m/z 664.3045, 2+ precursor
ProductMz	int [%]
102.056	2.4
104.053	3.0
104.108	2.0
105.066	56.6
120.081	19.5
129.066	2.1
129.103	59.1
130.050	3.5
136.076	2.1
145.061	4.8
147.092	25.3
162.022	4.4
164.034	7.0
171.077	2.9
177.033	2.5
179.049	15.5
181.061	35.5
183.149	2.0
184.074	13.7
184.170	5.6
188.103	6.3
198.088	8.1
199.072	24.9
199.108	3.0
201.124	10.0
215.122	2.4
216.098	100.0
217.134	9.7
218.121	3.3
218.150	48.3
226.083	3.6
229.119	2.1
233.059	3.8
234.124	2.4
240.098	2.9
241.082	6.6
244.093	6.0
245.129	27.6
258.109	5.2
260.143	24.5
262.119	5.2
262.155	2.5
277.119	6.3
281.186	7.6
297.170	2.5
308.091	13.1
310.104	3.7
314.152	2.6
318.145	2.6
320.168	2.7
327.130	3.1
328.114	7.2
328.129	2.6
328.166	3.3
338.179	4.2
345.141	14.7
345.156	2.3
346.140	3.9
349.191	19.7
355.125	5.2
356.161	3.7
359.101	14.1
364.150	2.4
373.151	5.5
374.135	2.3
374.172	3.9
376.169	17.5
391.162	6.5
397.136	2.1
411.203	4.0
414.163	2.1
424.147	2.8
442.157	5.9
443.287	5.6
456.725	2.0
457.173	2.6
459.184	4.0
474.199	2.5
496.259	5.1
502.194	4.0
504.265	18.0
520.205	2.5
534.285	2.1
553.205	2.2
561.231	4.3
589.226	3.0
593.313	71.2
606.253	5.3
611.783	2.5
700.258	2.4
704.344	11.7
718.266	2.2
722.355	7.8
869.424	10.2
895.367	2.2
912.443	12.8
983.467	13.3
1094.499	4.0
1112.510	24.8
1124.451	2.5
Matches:
1) SQENFEPFMKA [0.99]
Modified residues: none
Molecular formula: C59H86N14O19S
Explained intensity: 60%
Backbone bonds with an ion: 8 of 10
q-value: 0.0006
Taxon: Mus musculus
Neutral mass: 1326.594 Da
Residues whose order the peaks leave open: S1-Q2, K10-A11
Matched peaks:
216.098	b2
593.313	y5
218.150	y2
245.129	PF internal
199.072	b2-NH3
1112.510	y9
260.143	MK internal
349.191	y3
120.081	imm F
504.265	PFMK internal
376.169	PFM internal
345.141	b3
983.467	y8
704.344	y6-H2O
869.424	y7
201.124	y2-NH3
217.134	PF-CO internal
198.088	b2-H2O
722.355	y6
328.114	b3-NH3
391.162	ENF internal
277.119	FE internal
188.103	a2
244.093	EN internal
442.157	b4-NH3
373.151	ENF-H2O internal
606.253	b5
262.119	NF internal
258.109	QE internal
496.259	y4
1094.499	y9-H2O
459.184	b4
374.172	FEP internal
356.161	FEP-H2O internal
226.083	EN-H2O internal
327.130	b3-H2O
589.226	b5-NH3
104.053	imm M
240.098	QE-H2O internal
611.783	y10-H2O++
520.205	ENFE internal
102.056	imm E
234.124	NF-CO internal
718.266	b6-NH3

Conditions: Taxonomy: Mus musculus. Peptidome map of seven metabolically active mouse tissues (liver, muscle, ileum, brain, pancreas, epididymal and subcutaneous fat) from four diabetes-research mouse groups: leptin receptor-deficient db/db versus db/+ on C57BL/KS, and C57BL/6J on low-fat versus high-fat diet, with 12 animals per group. The data were used to train a machine learning model that ranks candidate bioactive peptides, some of which were then tested for function. No protease step here; the peptides were measured undigested. Fragmented using HCD.